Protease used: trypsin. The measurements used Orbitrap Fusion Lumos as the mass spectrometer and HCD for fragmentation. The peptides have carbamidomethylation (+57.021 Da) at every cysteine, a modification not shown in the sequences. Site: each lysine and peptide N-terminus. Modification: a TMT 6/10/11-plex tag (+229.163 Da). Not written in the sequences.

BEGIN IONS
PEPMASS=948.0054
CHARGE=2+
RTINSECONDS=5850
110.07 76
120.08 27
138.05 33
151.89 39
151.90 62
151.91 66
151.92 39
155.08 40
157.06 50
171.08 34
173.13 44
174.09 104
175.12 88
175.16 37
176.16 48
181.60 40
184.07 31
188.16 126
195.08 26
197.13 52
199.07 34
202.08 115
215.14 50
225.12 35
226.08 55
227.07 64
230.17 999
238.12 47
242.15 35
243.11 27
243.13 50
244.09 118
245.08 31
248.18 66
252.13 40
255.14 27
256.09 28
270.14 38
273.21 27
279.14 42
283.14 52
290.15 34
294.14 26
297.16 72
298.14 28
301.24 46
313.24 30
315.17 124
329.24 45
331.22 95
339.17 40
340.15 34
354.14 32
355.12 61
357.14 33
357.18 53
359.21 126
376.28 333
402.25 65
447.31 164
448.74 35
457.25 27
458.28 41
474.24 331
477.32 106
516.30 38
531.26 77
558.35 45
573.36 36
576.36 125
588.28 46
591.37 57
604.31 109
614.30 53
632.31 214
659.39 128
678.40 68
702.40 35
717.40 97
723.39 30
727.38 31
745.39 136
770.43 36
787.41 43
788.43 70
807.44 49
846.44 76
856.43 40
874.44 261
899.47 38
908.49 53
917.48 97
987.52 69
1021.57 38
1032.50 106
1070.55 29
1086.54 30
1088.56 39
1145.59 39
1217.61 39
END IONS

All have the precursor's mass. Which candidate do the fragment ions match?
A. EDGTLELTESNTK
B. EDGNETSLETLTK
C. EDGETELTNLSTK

Pick A, EDGTLELTESNTK.

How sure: high
Matched peaks:
m/z 230.17: intact tag
m/z 331.22: a1
m/z 359.21: b1
m/z 376.28: y1
m/z 474.24: b2
m/z 477.32: y2
m/z 531.26: b3
m/z 573.36: y3-H2O
m/z 591.37: y3
m/z 604.31: a4
m/z 614.30: b4-H2O
m/z 632.31: b4
m/z 678.40: y4
m/z 717.40: a5
m/z 727.38: b5-H2O
m/z 745.39: b5
m/z 807.44: y5
m/z 846.44: a6
m/z 856.43: b6-H2O
m/z 874.44: b6
m/z 908.49: y6
m/z 987.52: b7
m/z 1021.57: y7
m/z 1070.55: b8-H2O
m/z 1088.56: b8
m/z 1217.61: b9